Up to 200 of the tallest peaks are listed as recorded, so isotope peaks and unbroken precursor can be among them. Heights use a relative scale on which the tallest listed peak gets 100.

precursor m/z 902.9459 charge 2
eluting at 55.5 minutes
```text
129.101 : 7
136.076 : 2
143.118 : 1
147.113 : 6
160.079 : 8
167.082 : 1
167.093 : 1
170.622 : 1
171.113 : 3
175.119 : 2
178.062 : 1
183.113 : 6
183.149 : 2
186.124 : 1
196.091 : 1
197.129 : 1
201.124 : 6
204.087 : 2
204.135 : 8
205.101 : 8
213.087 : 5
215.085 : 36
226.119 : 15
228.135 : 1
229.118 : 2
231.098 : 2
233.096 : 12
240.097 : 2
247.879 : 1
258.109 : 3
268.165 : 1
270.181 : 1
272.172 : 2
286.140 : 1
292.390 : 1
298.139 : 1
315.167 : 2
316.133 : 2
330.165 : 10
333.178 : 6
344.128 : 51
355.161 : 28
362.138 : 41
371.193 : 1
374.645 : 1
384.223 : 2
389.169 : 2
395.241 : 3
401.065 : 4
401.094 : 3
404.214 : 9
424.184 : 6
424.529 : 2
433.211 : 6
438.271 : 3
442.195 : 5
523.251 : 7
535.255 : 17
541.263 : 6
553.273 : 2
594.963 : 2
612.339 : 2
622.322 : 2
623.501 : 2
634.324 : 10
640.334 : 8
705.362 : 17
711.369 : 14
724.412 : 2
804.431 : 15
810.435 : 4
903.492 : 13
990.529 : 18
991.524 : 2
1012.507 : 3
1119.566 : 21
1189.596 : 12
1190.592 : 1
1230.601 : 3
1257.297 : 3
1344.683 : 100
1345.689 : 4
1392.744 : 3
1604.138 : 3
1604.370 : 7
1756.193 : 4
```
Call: MTEVPQESVVAVMAEGK (0.99)
Mods: none | Elemental formula: C76H129N19O27S2 | Monoisotopic mass: 1803.8747 Da | Precursor error: +1.4 ppm | Explained intensity: 76% | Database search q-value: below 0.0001 | Measured neutral mass: 1803.877 Da | Stretches of unproven order: M1-T2, P5-Q6, S8-V9
Marked peaks:
ion	m/z
y_1+	147.11
y_2+	204.14
y_3+	333.18
y_4+	404.21
y_5+	535.26
y_6+	634.32
y_7+	705.36
y_8+	804.43
y_10+	990.53
y_11+	1119.57
y_13+	1344.68
b_2+	233.10
b_3+	362.14
y_1-H2O+	129.10
y_2-H2O+	186.12
y_3-H2O+	315.17
y_12-NH3+	1230.60
b_2-H2O+	215.09
b_3-H2O+	344.13
a_2+	205.10
int VA-CO	143.12
int VA	171.11
int VP	197.13
int EV-CO	201.12
int TE-H2O	213.09
int PQ	226.12
int EV	229.12
int TE	231.10
int QE-H2O	240.10
int QE	258.11
int VVA	270.18
int TEV	330.17
int PQE	355.16
int PQES	442.20
int PQESV	541.26
int PQESVV	640.33
y_10+ isotope	991.52
y_13+ isotope	1345.69

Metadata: The biological source of the sample is Schistosoma mansoni. Conditions of this sample: material: esophageal fragment; time: adult, 45 days after mouse infection. Protease for the digest: trypsin.